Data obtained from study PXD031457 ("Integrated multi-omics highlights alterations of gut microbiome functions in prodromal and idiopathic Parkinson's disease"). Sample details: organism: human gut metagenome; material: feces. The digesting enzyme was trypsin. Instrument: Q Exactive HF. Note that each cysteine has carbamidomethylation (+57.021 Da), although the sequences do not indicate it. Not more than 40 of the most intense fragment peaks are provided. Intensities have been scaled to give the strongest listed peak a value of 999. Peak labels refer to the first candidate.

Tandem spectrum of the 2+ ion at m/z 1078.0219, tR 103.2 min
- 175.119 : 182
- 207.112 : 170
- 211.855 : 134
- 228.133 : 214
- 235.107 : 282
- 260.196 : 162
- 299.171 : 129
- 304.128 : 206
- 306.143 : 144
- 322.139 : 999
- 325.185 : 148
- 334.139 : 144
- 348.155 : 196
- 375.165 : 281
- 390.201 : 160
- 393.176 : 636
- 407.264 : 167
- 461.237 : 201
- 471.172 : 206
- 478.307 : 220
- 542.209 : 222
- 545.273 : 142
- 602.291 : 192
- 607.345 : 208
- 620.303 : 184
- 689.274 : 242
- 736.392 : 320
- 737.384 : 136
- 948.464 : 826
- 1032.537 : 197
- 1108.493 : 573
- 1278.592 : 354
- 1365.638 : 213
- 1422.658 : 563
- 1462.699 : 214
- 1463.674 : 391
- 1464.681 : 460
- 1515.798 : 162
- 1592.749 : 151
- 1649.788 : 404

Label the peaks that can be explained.
mz,ion
260.196,y2 +IK
407.264,y3 +F
478.307,y4 +A
607.345,y5 +E
736.392,y6 +E
948.464,y8 +PD
1108.493,y9 +C
1278.592,y11 +GI
1365.638,y12 +S
1422.658,y13 +G
1592.749,y15 +GL
1649.788,y16 +G
322.139,b3 +SAY
393.176,b4 +A
620.303,b7 +LGG
304.128,b3-18
375.165,b4-18
545.273,b6-18
602.291,b7-18
207.112,internal-AY-28
228.133,internal-LGG
235.107,internal-AY
299.171,internal-ALGG
306.143,internal-AYA
348.155,internal-EAF
461.237,internal-EAFI
471.172,internal-PDEE
542.209,internal-PDEEA
689.274,internal-PDEEAF

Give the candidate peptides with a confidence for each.
SAYALGGLGSGICPDEEAFIK [99%]